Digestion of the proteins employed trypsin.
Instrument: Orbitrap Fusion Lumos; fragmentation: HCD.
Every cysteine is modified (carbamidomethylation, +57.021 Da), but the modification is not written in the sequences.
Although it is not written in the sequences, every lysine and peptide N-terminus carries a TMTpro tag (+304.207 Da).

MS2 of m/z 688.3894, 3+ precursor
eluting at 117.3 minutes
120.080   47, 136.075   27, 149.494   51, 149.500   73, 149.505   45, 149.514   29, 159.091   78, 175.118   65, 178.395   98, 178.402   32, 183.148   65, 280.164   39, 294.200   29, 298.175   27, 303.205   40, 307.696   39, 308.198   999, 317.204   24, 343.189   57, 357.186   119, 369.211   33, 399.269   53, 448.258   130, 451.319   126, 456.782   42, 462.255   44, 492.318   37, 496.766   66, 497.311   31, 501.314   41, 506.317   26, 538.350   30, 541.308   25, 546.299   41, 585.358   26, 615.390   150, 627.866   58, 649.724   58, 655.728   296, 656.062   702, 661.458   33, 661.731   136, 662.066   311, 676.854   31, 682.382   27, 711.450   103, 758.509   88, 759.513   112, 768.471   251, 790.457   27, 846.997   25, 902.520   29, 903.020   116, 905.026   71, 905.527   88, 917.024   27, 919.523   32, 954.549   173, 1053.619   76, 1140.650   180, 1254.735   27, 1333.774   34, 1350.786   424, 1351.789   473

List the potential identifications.
RAT(+79.97)PISVWGPLGGLVR (near certain)

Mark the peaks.
159.091 -> immonium W, 175.118 -> y1, 280.164 -> int. PIS-H2O, 298.175 -> int. PIS, 308.198 -> b3-H3PO4 2+, 357.186 -> b3 2+, 456.782 -> b6-H3PO4 2+, 462.255 -> b5 2+, 496.766 -> b6-H2O 2+, 501.314 -> y5, 506.317 -> b7-H3PO4 2+, 546.299 -> b7-H2O 2+, 615.390 -> b3-H3PO4, 627.866 -> b9-H3PO4 2+, 655.728 -> parent-H3PO4 3+, 676.854 -> b9 2+, 682.382 -> parent-H2O 3+, 711.450 -> y7, 768.471 -> y8, 954.549 -> y9, 1053.619 -> y10, 1140.650 -> y11, 1254.735 -> b9-H3PO4, 1350.786 -> y13, 1351.789 -> b10-H3PO4

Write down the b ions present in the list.
b3, b5 and b9.

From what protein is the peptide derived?
mRNA decay activator protein ZFP36 (ZFP36, P26651), residues 255 to 270.

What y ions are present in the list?
y1, y5, y7, y8, y9, y10, y11 and y13.